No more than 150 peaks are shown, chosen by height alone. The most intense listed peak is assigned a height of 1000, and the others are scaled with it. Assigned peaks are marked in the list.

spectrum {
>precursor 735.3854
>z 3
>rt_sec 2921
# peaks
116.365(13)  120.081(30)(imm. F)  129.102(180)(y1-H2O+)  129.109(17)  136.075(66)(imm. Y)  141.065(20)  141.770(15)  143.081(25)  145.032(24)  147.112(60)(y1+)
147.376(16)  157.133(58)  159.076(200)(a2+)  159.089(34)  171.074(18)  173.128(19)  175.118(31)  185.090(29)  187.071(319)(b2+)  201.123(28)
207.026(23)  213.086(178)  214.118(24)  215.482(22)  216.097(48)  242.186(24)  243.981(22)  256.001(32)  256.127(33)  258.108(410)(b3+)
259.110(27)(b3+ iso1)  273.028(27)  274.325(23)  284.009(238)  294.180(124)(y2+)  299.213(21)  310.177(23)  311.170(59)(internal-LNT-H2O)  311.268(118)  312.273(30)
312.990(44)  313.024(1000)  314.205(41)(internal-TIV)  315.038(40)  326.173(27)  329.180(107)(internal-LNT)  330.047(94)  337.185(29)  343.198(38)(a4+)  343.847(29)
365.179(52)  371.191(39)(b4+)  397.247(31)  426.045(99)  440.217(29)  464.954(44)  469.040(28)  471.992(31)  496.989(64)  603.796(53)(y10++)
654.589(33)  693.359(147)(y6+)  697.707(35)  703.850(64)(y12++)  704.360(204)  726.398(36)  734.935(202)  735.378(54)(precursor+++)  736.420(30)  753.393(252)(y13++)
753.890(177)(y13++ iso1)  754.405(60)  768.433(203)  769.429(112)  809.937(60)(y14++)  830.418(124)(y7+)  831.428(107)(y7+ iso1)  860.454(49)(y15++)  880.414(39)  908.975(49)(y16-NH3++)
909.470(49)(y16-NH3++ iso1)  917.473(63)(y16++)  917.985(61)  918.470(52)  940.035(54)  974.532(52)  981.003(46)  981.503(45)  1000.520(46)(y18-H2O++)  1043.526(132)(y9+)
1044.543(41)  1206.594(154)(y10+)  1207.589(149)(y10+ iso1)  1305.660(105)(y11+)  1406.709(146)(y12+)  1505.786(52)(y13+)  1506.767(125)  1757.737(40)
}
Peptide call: N(+0.98)AALNTIVTVYNVHGDQVFK
P(correct): 0.99
Close rivals: none
Modified residues: deamidation on N1
Chemical formula: C99H154N26O31
Precursor error: +3.2 ppm
Backbone bonds with an ion: 14 of 19
From protein: Cytoskeleton-associated protein 5 (CKAP5, Q14008)
Taxon: Homo sapiens

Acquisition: The specimen is from Homo sapiens. The protease here was trypsin. Fragmented using HCD.